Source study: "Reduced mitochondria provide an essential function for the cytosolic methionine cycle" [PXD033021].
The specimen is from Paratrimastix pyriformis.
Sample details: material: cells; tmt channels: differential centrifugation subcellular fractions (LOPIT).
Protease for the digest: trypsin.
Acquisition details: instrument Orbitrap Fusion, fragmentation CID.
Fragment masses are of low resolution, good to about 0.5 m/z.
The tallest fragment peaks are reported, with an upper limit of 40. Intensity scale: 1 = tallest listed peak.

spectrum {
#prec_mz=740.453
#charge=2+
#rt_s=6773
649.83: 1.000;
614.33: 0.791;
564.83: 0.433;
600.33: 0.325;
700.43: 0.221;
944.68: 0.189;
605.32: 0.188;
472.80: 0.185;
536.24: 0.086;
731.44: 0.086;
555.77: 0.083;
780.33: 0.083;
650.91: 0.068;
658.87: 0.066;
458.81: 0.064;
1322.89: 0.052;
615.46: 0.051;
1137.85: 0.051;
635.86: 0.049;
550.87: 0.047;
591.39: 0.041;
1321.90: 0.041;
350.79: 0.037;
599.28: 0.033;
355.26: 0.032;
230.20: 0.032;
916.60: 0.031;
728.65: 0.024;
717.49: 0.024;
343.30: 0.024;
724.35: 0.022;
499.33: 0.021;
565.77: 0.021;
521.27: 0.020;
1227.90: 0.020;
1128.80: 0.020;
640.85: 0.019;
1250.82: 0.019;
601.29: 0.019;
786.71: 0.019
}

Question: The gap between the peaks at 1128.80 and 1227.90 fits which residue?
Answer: Gap of 99.10 observed, consistent with residue mass 99.07 for valine (V).

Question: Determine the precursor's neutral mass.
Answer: 1478.891 Da, calculated as (m/z − 1.00728) × 2.

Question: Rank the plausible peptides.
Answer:
- [+229.1629]-LK[+229.1629]PFPSVAY (high, 99%)

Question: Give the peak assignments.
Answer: y_5 (536.24), y_7 (780.33), b_1 (343.30), b_2 (700.43), b_4 (944.68), b_4^2 (472.80), b_5^2 (521.27), b_6 (1128.80), b_6^2 (564.83), b_7 (1227.90), b_7^2 (614.33), b_8^2 (649.83), b_6-H2O^2 (555.77), b_7-H2O^2 (605.32), a_4 (916.60), p-H2O^2 (731.44)